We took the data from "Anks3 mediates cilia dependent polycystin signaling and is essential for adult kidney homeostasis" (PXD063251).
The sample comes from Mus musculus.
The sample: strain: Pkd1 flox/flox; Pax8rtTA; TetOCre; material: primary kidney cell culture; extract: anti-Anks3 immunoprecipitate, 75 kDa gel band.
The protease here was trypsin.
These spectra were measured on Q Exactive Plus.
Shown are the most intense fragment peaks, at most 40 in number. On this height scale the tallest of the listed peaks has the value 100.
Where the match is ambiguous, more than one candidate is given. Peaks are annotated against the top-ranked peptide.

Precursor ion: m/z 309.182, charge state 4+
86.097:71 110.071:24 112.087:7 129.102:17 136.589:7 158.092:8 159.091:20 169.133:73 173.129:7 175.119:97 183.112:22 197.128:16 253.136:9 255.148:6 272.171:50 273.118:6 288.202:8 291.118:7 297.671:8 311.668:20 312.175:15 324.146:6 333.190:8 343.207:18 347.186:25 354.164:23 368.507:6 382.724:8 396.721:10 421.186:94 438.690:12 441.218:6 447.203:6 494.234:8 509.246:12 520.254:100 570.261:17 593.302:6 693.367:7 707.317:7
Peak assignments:
  86.097 immonium L/I
  110.071 immonium H
  112.087 immonium R-NH3
  136.589 y(2) 2+
  158.092 y(1)-NH3
  175.119 y(1)
  183.112 b(2)-NH3
  255.148 y(2)-NH3
  272.171 y(2)
  311.668 b(6) 2+
  343.207 y(3)
  347.186 b(7) 2+
  396.721 b(8) 2+
  509.246 b(5)
  693.367 b(7)
Suggested sequence: AKN[+0.9840]GHLAVVAPR (0.95)
PTMs: deamidation on N3
Molecular formula: C54H92N18O15
Monoisotopic mass: 1232.6990 Da
Explained intensity: 44%
Protein match: Unconventional myosin-Ic (Myo1c, Q9WTI7)
Position in protein: 1048-1059
Precursor neutral mass: 1232.699 Da
Residues whose order the peaks leave open: A1-H5